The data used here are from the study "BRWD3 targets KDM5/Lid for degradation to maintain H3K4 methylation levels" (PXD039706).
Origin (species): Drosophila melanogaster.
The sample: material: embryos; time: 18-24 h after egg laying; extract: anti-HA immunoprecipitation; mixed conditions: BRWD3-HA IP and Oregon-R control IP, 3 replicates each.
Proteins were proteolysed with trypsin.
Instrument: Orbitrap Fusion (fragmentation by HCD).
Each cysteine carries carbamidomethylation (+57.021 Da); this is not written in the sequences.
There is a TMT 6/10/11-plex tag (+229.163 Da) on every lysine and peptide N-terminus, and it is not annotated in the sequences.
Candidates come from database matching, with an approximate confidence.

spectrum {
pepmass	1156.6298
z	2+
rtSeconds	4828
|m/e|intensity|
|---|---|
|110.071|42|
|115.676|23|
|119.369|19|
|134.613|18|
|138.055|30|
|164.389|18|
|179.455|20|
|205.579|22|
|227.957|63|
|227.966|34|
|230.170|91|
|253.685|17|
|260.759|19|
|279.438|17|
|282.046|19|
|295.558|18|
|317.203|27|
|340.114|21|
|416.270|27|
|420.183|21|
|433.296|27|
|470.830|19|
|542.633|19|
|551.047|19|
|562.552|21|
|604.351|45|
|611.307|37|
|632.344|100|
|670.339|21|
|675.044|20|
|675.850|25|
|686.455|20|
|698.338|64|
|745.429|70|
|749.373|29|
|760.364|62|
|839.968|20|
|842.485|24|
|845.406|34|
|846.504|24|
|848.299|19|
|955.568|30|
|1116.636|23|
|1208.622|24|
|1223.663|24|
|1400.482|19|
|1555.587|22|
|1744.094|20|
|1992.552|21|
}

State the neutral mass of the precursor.
The expression (m/z − 1.00728) × 2 evaluates to 2311.245 Da.

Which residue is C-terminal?
Lysine (K)

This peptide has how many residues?
The peptide is 16 residues long.

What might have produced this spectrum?
1. SVSELPIMHQDWLNGK (0.99)

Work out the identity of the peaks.
632.344 [b4], 230.170 [intact tag], 745.429 [b5], 604.351 [a4], 110.071 [imm. H], 955.568 [b7], 317.203 [b1], 416.270 [b2], 433.296 [y2], 842.485 [b6], 846.504 [y5], 1223.663 [b9], 670.339 [y9-H2O^2+]

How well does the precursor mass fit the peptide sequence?
We calculate m/z 1156.6273, so the error is +2.2 ppm.

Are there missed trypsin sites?
No missed cleavages.